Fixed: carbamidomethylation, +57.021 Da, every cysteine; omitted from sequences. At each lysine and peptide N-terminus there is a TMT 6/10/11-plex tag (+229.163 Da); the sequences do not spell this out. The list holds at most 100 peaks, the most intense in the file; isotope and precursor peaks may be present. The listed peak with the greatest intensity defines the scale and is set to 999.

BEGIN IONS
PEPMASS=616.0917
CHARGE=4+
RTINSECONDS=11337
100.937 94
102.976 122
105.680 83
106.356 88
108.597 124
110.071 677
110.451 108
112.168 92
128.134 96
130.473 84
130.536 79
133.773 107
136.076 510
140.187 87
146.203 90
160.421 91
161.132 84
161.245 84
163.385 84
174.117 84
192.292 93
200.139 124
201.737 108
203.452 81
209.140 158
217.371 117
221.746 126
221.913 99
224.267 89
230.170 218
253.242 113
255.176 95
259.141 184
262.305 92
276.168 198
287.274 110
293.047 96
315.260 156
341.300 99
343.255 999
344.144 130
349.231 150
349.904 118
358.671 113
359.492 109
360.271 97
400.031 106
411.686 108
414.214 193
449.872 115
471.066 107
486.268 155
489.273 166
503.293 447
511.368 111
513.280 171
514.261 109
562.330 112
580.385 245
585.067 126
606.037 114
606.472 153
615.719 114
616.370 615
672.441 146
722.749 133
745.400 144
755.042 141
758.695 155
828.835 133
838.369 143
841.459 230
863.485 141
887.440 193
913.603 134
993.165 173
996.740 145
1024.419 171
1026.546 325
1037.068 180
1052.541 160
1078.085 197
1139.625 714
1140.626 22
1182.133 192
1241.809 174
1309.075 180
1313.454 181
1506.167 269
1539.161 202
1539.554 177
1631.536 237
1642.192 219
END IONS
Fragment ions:
m/z 110.071: Imm-H
m/z 128.134: reporter
m/z 136.076: Imm-Y
m/z 230.170: tag ion
m/z 259.141: y2-17
m/z 276.168: y2
m/z 315.260: a1
m/z 343.255: b1
m/z 414.214: int. YLH
m/z 486.268: y4-17
m/z 503.293: y4
m/z 513.280: int. YLHV
m/z 841.459: y7-17
m/z 863.485: b5
m/z 1026.546: b6
m/z 1037.068: b15^2
m/z 1139.625: b7
m/z 1140.626: b7+i
Interpretation: IPPYYYLHVLDQNLNITR, 90%
Bonds covered: 7 of 17 | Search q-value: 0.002 | Organism: Mytilus galloprovincialis | Measured neutral mass: 2460.338 Da | Order not fixed by the main ion series: P2-Y5, H8-L14, T17-R18

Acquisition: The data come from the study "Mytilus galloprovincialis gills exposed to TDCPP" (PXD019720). The biological material was derived from Mytilus galloprovincialis. Recorded for this sample: run type: fraction series; material: gills; mixed conditions: control, solvent control (acetone) and TDCPP 10 µg/L at 7 and 28 days; extract: high pH reversed-phase peptide fraction; fraction: fraction 8. Digestion of the proteins employed trypsin. Recorded on LTQ Orbitrap Elite.